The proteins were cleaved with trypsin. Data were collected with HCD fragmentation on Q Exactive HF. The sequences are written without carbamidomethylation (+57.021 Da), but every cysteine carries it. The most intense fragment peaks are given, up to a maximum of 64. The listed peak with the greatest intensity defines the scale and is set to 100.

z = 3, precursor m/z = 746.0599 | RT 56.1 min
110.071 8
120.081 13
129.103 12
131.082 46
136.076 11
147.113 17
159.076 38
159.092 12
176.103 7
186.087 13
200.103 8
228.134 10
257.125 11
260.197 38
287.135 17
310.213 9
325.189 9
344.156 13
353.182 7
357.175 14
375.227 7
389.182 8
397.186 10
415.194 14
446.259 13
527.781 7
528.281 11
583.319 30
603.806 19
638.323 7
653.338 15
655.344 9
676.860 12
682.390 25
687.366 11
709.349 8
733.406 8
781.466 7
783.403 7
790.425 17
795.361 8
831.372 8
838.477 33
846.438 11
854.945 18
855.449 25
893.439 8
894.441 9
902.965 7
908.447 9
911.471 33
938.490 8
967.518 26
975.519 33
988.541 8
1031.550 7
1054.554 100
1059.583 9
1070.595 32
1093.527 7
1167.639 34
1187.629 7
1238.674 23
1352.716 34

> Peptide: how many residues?
22 amino acid residues.

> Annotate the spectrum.
- 1054.554: y10
- 131.082: a2
- 159.076: b2
- 260.197: y2
- 1352.716: y13
- 1167.639: y11
- 975.519: y19++
- 838.477: y8
- 583.319: y5
- 967.518: y9
- 682.390: y6
- 855.449: y16++ isotope
- 1238.674: y12
- 854.945: y16++
- 790.425: y15++
- 147.113: y1
- 287.135: b3
- 415.194: b5
- 357.175: internal LEN
- 344.156: b4
- 186.087: internal QG
- 446.259: y4
- 129.103: y1-H2O
- 676.860: y13++
- 846.438: y16-NH3++
- 257.125: internal AQG
- 528.281: b6
- 397.186: b5-H2O
- 228.134: internal NI
- 200.103: internal AQ
- 110.071: Imm-H
- 733.406: y14++
- 938.490: y18-NH3++
- 527.781: y10++
- 902.965: y17-NH3++
- 781.466: y7
- 375.227: y3

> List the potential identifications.
SAQGALENINAISEGVVHADLK, 99%

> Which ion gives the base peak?
At m/z 1054.554: y10, corresponding to the last 10 residues (SEGVVHADLK), charge 1+.

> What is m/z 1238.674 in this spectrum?
It is y12 at m/z 1238.674: the last 12 residues (AISEGVVHADLK), charge 1+.

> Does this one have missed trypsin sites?
The peptide contains none.